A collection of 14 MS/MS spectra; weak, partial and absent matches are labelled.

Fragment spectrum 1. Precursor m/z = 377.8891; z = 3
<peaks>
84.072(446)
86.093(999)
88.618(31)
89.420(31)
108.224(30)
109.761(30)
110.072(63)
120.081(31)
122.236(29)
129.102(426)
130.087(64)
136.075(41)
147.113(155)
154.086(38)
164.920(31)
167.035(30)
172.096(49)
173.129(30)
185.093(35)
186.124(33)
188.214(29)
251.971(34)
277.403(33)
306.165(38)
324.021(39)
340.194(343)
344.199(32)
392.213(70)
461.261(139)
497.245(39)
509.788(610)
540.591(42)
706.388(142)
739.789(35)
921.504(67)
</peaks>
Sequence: IPSKWKSTGK (confident)
Species: Xenopus laevis
Marked peaks:
y1-H2O: 129.102
y1-NH3: 130.087
y1: 147.113
y2-H2O: 186.124
y9+++: 340.194
y4: 392.213
y8++: 461.261
y9++: 509.788
y6: 706.388

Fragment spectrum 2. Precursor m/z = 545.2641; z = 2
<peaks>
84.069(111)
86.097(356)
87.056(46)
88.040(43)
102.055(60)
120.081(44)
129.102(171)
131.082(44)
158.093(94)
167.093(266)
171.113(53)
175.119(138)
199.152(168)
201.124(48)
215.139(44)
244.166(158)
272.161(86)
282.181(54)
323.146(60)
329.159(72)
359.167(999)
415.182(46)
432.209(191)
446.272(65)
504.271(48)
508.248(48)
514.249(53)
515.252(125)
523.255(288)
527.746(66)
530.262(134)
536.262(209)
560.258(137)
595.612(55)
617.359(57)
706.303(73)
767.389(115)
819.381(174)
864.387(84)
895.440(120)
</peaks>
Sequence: no confident match

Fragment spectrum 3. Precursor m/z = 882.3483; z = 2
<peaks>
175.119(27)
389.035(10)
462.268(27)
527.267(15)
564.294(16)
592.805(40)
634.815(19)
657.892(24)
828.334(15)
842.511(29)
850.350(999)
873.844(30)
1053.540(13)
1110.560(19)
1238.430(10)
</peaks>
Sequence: not identified

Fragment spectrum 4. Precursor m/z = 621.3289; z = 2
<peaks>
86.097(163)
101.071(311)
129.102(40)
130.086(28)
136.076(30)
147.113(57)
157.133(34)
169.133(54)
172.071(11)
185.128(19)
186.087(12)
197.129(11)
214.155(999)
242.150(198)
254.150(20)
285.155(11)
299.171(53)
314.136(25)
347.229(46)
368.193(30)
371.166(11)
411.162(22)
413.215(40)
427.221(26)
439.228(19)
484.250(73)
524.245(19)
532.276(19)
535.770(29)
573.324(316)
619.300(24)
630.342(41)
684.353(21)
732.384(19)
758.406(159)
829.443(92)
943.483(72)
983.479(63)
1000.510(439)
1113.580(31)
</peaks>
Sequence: unassigned

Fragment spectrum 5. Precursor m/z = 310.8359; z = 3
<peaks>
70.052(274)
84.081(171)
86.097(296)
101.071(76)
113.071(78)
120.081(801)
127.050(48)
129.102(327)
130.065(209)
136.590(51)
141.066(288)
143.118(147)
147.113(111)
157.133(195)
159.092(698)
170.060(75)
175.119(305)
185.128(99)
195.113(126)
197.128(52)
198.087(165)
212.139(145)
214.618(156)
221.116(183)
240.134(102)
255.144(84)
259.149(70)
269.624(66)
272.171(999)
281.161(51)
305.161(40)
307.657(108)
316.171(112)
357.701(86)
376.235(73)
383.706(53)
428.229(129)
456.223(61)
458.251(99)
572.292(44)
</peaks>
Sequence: not identified

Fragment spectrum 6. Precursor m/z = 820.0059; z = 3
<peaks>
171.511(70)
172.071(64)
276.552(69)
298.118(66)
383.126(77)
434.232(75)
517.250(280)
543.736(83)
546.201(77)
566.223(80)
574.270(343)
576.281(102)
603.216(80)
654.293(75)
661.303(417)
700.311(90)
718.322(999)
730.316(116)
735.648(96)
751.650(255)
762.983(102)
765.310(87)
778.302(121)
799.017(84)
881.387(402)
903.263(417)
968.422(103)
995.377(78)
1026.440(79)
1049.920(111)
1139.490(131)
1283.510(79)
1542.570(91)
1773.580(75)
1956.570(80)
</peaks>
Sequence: none found

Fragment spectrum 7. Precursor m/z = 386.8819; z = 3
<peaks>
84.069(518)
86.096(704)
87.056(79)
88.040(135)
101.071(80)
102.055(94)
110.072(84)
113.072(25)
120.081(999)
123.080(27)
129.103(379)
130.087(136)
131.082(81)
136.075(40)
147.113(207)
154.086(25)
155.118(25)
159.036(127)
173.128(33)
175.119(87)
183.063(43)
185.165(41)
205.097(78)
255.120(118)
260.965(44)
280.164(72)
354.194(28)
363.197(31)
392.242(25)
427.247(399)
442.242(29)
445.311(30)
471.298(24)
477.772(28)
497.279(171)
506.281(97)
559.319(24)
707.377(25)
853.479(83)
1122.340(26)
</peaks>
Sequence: FGTPERPVQK (likely)
Marked peaks:
imm(Q): 101.071
imm(E): 102.055
imm(F): 120.081
y1-H2O: 129.103
y1-NH3: 130.087
y1: 147.113
b2: 205.097
y7++: 427.247
y4: 471.298
y8++: 477.772
y9-H2O++: 497.279
y9++: 506.281
y7: 853.479

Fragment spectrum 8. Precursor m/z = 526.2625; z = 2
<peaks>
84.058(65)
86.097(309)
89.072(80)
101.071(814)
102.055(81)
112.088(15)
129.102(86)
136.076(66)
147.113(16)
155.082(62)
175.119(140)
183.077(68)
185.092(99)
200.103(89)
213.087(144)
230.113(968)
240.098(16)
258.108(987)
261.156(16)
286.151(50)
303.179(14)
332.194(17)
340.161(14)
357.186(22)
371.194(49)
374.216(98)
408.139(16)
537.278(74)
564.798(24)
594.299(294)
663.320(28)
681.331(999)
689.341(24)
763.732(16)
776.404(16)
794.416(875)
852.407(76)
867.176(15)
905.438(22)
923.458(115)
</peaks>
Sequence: QELTSFGNR (likely)
Marked peaks:
imm(L/I): 86.097
a1: 101.071
imm(E): 102.055
imm(R-NH3): 112.088
y1: 175.119
a2: 230.113
b2-H2O: 240.098
b2: 258.108
b3: 371.194
y6-H2O: 663.320
y6: 681.331
y7-H2O: 776.404
y7: 794.416
y8: 923.458

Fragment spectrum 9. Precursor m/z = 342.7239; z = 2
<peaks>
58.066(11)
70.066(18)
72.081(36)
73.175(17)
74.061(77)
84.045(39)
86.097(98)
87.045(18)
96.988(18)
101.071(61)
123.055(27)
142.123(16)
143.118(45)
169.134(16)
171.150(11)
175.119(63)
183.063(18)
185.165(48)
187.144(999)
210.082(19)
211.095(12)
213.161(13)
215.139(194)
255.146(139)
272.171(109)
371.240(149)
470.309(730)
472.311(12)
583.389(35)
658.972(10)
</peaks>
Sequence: not identified

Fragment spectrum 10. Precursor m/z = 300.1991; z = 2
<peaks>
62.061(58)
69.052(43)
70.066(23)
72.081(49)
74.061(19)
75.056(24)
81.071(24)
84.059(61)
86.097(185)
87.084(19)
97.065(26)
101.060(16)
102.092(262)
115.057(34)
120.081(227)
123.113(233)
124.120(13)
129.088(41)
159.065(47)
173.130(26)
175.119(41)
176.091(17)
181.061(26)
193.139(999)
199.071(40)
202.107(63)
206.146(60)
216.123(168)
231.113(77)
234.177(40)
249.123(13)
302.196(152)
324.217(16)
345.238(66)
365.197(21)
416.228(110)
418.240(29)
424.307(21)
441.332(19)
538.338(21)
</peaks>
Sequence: no reliable match

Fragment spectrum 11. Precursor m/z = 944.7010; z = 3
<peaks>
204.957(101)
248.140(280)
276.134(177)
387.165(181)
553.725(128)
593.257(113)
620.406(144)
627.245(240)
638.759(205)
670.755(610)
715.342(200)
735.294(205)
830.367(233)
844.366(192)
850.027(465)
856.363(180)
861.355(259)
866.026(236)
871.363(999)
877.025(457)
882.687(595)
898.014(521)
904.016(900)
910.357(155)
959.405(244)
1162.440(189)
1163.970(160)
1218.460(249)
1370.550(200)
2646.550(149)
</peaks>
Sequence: none found

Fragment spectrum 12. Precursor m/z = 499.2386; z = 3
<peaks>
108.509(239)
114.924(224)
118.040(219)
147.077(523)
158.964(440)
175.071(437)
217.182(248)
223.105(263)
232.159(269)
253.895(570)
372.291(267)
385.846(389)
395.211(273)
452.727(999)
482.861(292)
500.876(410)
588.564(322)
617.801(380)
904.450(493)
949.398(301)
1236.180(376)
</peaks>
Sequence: SSSSGSVGESSSKGPR (possible)
Marked peaks:
a2: 147.077
b2: 175.071
y9++: 452.727
y13++: 617.801
y9: 904.450

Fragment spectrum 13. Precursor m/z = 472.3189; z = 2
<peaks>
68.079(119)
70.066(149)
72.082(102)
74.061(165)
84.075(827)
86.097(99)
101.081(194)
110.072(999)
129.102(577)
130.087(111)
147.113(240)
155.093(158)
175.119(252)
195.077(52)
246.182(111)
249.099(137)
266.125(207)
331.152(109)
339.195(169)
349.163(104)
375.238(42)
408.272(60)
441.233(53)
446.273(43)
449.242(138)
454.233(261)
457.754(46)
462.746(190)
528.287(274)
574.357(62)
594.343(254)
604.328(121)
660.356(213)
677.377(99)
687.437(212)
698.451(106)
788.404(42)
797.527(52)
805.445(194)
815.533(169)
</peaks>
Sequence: KKISQIVK (probable)
Marked peaks:
imm(V): 72.082
imm(L/I): 86.097
y1-H2O: 129.102
y1-NH3: 130.087
y1: 147.113
y2: 246.182
y7++: 408.272
y5: 574.357
y6: 687.437
b6: 698.451
b7: 797.527
y7: 815.533

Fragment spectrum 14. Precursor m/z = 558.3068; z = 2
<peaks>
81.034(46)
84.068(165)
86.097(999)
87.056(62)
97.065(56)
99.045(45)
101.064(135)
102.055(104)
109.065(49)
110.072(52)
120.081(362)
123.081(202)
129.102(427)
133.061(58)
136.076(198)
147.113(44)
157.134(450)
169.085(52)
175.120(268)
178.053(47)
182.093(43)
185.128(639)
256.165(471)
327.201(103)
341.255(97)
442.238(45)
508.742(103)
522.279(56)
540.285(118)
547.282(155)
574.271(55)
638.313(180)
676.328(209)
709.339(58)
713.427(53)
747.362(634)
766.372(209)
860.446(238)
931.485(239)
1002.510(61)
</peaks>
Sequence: LAASIDGEIAR (unlikely); LAAISDGEIAR (unlikely)
Marked peaks (best match):
imm(L/I): 86.097
imm(E): 102.055
a2: 157.134
y1: 175.120
b2: 185.128
b3: 256.165
y8: 860.446
y9: 931.485
y10: 1002.510

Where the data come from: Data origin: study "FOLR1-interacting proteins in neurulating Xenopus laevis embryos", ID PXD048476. Organism of origin: Xenopus laevis. Stage 16 embryo lysates; FOLR1 immunoprecipitation with cross-linked protein G beads; short SDS-PAGE run; in-gel trypsin digestion; nanoLC C18 separation on Q Exactive Plus; top 15 HCD data-dependent acquisition; X! Tandem search. The enzyme used for digestion was trypsin.